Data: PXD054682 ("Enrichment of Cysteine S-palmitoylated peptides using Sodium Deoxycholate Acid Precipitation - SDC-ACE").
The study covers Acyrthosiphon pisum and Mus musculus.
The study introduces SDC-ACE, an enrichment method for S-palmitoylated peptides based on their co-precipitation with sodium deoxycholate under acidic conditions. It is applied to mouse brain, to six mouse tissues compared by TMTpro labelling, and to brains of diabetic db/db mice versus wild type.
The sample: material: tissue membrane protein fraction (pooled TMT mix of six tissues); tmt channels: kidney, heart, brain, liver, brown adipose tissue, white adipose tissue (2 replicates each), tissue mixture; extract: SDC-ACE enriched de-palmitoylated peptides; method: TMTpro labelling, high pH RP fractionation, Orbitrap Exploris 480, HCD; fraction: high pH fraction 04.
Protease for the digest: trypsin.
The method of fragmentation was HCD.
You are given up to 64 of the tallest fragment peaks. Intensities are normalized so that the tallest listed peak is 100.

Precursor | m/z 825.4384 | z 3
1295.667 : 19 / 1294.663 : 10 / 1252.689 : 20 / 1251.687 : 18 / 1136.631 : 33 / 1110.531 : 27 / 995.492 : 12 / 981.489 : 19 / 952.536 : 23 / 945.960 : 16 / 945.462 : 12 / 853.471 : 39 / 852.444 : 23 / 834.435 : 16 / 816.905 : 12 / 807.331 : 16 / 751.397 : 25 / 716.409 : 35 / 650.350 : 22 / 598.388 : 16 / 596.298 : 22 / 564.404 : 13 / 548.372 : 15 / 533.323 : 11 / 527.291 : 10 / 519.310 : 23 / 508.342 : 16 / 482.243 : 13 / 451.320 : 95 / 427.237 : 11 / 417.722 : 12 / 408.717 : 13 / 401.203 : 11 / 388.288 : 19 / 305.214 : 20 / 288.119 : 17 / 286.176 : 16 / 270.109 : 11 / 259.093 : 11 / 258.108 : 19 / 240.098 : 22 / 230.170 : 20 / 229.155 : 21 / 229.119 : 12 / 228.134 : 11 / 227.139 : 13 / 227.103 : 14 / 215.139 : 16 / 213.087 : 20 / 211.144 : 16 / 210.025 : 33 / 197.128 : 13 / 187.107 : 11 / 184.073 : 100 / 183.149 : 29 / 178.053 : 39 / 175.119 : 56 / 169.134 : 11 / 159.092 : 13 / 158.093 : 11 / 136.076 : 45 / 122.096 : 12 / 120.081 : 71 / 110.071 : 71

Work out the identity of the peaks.
110.07 -> imm H, 175.12 -> y1, 853.47 -> y6, 716.41 -> y5, 1110.53 -> b7, 751.40 -> b4, 519.31 -> b2, 852.44 -> b5, 952.54 -> y7, 650.35 -> b3, 1252.69 -> y10 iso1, 305.21 -> tag ion, 981.49 -> b6, 1251.69 -> y10, 834.44 -> b5-H2O, 159.09 -> imm W, 158.09 -> y1-NH3, 427.24 -> y6++

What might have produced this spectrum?
  (+304.21)-VDMTTEEIDALVHWEIIR: confident, 99%

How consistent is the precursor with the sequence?
Taking 825.4355 as the calculated m/z, the error equals +3.5 ppm.

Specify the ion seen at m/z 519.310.
The identity of the m/z 519.310 peak is b2: the first 2 residues (VD), charge 1+.